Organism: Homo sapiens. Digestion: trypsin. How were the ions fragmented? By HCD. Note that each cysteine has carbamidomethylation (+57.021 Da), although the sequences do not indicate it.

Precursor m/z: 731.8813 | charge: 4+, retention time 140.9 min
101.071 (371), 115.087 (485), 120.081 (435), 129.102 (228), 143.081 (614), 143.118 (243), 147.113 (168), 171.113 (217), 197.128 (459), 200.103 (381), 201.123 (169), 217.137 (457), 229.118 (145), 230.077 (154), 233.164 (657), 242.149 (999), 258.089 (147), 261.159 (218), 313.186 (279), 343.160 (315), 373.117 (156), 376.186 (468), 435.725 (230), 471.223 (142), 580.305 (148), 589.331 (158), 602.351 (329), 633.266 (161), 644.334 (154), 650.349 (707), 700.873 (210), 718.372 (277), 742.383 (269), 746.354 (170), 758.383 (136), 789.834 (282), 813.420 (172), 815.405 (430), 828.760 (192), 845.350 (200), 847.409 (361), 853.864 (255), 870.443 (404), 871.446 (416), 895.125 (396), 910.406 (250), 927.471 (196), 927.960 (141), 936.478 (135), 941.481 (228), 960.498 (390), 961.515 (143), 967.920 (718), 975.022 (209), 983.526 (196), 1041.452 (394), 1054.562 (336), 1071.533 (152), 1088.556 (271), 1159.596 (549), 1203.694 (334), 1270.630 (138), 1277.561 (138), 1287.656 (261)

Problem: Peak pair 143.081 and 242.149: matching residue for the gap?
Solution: It works out to 99.068, which fits valine (V) (residue mass 99.068).

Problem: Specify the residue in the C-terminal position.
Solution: K = lysine.

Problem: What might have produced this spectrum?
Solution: AAVAQASRDLAQINDLQAQLEEANKEK
Confidence in the match: 99%

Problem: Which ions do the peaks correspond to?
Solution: y1 at 147.113 | y5 at 589.331 | y6 at 718.372 | y7 at 847.409 | y8 at 960.498 | y9 at 1088.556 | y10 at 1159.596 | y10++ at 580.305 | y11 at 1287.656 | y11++ at 644.334 | y12++ at 700.873 | y13++ at 758.383 | y14++ at 815.405 | y22+++ at 828.760 | y23+++ at 871.446 | y24+++ at 895.125 | b2 at 143.081 | b3 at 242.149 | b4 at 313.186 | b9 at 870.443 | b9++ at 435.725 | b10 at 983.526 | b11 at 1054.562 | y1-H2O at 129.102 | y9-NH3 at 1071.533 | y11-NH3 at 1270.630 | y16-NH3++ at 927.471 | a2 at 115.087 | internal AV-CO at 143.118 | internal AV at 171.113 | internal AQ at 200.103 | internal DL-CO at 201.123 | internal DL at 229.118 | internal ND at 230.077 | internal IND at 343.160 | internal QIND at 471.223 | imm(Q) at 101.071